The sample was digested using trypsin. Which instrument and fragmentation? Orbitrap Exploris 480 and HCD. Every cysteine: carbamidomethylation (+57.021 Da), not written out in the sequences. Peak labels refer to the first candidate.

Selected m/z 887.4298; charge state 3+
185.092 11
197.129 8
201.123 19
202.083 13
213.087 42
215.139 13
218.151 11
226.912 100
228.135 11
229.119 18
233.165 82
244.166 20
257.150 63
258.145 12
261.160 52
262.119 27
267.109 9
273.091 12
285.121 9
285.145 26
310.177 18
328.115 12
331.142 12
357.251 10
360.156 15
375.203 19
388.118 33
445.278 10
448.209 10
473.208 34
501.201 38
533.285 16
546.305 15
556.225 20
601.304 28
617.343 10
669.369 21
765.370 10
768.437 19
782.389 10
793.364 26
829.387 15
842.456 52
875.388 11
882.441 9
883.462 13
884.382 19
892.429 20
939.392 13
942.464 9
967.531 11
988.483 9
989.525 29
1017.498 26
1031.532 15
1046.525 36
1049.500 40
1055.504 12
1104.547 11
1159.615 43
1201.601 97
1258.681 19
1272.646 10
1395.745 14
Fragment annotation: 201.123 [y2-NH3]; 218.151 [y2]; 445.278 [y4]; 669.369 [y6]; 768.437 [y7]; 883.462 [y8]; 1017.498 [y18-CH4SO^2]; 1046.525 [y9]; 1049.500 [y18^2]; 1159.615 [y10]; 1258.681 [y11]; 1395.745 [y12]
Match: VFNTTPDDLDM[+15.9949]HVIYDVSHNIAK
Estimated confidence: good
Mods: oxidation on M11; Calculated mass: 2659.2588 Da; Precursor error: +3.3 ppm; Matched intensity: 18%; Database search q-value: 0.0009